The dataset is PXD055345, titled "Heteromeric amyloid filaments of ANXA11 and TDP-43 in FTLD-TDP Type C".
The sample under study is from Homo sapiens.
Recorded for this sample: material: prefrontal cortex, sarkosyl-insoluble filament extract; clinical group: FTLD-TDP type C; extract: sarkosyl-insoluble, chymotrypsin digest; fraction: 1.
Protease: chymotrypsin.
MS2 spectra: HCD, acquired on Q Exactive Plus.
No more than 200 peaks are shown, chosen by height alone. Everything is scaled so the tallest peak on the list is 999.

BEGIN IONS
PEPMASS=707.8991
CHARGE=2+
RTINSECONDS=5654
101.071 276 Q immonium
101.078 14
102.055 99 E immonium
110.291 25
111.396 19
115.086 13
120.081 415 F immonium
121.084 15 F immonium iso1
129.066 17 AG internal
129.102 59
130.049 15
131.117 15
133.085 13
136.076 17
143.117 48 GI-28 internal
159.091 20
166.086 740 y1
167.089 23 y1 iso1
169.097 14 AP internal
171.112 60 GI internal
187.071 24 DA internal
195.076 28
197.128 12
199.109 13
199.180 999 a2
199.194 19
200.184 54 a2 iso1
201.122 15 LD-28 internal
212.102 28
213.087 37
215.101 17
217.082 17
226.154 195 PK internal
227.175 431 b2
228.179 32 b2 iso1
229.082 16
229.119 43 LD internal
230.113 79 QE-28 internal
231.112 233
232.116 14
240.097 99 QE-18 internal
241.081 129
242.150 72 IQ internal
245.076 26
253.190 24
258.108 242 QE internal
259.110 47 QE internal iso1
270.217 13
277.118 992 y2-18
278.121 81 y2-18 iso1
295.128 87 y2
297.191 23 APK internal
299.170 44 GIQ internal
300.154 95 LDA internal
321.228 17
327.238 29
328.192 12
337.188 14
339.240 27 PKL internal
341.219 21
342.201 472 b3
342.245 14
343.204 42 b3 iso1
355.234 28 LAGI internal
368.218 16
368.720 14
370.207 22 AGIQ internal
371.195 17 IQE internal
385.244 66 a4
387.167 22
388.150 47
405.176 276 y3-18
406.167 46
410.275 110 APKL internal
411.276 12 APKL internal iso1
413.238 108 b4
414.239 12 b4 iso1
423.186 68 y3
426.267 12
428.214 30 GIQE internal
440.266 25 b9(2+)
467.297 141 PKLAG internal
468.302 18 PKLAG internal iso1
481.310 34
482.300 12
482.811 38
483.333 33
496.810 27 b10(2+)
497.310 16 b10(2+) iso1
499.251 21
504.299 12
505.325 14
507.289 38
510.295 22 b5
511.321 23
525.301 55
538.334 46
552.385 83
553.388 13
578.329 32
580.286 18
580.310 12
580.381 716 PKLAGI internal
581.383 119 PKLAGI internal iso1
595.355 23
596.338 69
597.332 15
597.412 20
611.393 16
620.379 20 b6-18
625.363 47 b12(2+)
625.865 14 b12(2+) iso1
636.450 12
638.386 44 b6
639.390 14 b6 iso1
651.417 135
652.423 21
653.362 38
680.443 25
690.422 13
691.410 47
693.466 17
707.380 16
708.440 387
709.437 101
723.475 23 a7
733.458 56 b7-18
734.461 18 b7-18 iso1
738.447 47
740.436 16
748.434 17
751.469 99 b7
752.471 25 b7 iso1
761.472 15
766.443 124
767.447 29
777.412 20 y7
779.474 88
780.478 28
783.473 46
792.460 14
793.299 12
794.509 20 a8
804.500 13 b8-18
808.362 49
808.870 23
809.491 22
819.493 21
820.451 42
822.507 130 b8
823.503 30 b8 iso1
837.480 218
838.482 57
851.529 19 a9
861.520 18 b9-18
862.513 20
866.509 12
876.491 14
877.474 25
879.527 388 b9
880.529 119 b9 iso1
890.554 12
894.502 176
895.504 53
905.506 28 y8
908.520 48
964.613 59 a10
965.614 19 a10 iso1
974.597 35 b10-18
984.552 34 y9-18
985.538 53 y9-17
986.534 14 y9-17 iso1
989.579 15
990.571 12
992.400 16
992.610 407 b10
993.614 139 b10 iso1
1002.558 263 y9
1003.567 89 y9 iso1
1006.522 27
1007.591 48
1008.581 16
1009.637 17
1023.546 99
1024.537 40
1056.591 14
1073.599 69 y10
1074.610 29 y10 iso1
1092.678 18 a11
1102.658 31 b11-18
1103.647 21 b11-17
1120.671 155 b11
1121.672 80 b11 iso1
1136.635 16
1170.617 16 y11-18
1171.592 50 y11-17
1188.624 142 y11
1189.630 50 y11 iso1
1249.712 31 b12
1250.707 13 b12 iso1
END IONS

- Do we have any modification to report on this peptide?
  No, nothing to report.

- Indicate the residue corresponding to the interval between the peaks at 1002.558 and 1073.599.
  A difference of 71.041 is observed; it matches alanine (A), residue mass 71.037.

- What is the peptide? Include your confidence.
  LLDAPKLAGIQEF
Chance of being right: 0.99

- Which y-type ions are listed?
  y1, y2, y3, y7, y8, y9, y10 and y11.